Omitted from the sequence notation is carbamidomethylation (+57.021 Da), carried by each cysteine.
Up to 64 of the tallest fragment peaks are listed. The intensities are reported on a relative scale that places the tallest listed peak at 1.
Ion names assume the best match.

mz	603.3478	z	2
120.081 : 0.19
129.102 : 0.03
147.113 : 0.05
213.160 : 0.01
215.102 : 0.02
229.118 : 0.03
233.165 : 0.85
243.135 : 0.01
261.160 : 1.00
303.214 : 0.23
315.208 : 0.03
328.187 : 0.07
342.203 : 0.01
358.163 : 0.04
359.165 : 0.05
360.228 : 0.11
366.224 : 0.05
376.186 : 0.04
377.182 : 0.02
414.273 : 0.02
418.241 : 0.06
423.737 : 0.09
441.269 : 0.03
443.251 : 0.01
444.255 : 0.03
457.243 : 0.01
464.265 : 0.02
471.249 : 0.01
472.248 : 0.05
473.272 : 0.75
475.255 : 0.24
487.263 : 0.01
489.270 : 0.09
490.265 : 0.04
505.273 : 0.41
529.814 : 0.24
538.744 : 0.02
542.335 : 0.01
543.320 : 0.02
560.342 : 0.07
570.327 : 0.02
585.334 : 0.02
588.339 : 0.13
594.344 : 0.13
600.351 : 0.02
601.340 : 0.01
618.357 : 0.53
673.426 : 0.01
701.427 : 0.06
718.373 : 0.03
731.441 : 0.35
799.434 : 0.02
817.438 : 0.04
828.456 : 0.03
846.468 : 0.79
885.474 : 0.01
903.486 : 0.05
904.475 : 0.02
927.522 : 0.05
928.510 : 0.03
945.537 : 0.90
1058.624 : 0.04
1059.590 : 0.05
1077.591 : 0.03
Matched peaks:
  261.16 b2+
  945.54 y8+
  233.17 a2+
  846.47 y7+
  473.27 y8++
  618.36 y5+
  505.27 y4+
  731.44 y6+
  529.81 y9++
  475.26 b4+
  303.21 y2+
  120.08 imm. F
  588.34 b5+
  594.34 precursor-H2O++
  360.23 b3+
  423.74 y7++
  560.34 a5+
  328.19 int(LVD)
  418.24 y3+
  701.43 b6+
  1059.59 b9+
  359.17 int(SDR)
  472.25 int(LSDR)
  366.22 y6++
  147.11 y1+
  927.52 y8-H2O+
  903.49 b8+
  1058.62 y9+
  441.27 int(LVDL)
  828.46 y7-H2O+
  928.51 y8-NH3+
  229.12 int(DL)
  129.10 y1-H2O+
  600.35 y5-H2O+
  570.33 b5-H2O+
  464.27 y8-H2O++
  215.10 int(VD)
  673.43 a6+
  213.16 int(LV)
  487.26 y4-H2O+
  342.20 int(DLL)
  457.24 b4-H2O+
  885.47 b8-H2O+
Top candidate: FLVDLLSDRK
Confidence: 0.99
Mods: none; Elemental formula: C55H92N14O16; Monoisotopic mass: 1204.6816 Da; Bond coverage: 9 of 9

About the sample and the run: The sample: run type: standard. Fragmentation was done with HCD. These are synthetic peptides, not a digest.